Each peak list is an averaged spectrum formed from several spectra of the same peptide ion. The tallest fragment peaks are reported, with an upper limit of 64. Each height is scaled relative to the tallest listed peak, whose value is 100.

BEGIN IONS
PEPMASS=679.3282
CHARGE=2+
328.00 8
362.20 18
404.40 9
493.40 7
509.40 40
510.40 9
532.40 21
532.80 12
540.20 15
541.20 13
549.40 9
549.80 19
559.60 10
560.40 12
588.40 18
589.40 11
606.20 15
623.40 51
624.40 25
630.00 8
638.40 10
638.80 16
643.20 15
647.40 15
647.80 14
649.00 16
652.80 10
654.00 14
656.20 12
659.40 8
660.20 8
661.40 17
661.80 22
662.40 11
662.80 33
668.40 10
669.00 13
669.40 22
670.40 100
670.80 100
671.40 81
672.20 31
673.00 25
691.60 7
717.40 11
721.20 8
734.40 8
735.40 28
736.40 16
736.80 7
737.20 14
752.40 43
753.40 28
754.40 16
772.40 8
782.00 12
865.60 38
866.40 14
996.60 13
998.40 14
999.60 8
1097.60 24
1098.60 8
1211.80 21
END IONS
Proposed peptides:
1) LFTMLENSQM(+15.99)K - very high, 99%
Mods: oxidation on M10; Molecular formula: C58H96N14O19S2; Intensity explained: 38%; Bond coverage: 7 of 10; Residues the ladder does not order: L1-F2, S8-M10
Fragment matches:
mz,ion
362.20,b3
493.40,b4
509.40,y4
510.40,y4 iso1
549.40,y9(2+)
588.40,b5-18
623.40,y5
624.40,y5 iso1
670.80,p-18(2+)
717.40,b6-18
734.40,y6-18
735.40,b6 or y6-17
752.40,y6
865.60,y7
866.40,y7 iso1
996.60,y8
1097.60,y9
1098.60,y9 iso1
1211.80,b10

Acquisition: Species of origin: Danio rerio. The spectra were recorded with CID fragmentation. Fragment masses are of low resolution, good to about 0.5 m/z.